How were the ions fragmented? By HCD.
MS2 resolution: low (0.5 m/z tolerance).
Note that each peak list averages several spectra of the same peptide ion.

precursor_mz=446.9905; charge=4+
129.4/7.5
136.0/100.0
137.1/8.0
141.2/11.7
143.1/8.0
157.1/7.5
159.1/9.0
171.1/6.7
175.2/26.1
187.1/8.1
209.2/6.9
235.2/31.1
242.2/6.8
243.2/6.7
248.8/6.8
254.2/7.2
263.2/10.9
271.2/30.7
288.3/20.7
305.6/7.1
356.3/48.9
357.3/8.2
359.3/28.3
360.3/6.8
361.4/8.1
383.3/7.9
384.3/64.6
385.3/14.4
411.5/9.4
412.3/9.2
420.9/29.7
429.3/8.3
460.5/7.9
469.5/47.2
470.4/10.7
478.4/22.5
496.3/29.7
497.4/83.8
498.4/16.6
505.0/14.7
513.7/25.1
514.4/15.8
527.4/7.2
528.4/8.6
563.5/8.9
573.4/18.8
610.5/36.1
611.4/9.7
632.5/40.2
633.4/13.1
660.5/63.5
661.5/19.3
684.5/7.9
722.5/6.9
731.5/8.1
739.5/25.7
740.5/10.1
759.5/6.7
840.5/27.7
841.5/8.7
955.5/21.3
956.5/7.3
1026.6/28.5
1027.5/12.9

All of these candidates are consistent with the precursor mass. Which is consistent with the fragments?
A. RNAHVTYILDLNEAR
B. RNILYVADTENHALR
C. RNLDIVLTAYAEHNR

RNILYVADTENHALR, choice B.

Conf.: secure, 99%
Ion assignments: 497.4 -> b4; 384.3 -> b3; 660.5 -> b5; 356.3 -> a3; 469.5 -> y8-H2O++ or a4; 632.5 -> a5; 610.5 -> y5; 271.2 -> b2; 496.3 -> y4; 420.9 -> y7++; 1026.6 -> y9; 359.3 -> y3; 840.5 -> y7; 175.2 -> y1; 739.5 -> y6; 513.7 -> y9++; 478.4 -> y8++ or y4-H2O; 955.5 -> y8; 288.3 -> y2; 661.5 -> b5 isotope; 498.4 -> b4 isotope; 385.3 -> b3 isotope; 1027.5 -> y9 isotope; 740.5 -> y6 isotope; 611.4 -> y5 isotope; 563.5 -> y10++; 841.5 -> y7 isotope; 731.5 -> a6; 157.1 -> y1-H2O; 956.5 -> y8 isotope; 254.2 -> b2-NH3; 722.5 -> y6-NH3; 360.3 -> y3 isotope; 248.8 -> y4++; 759.5 -> b6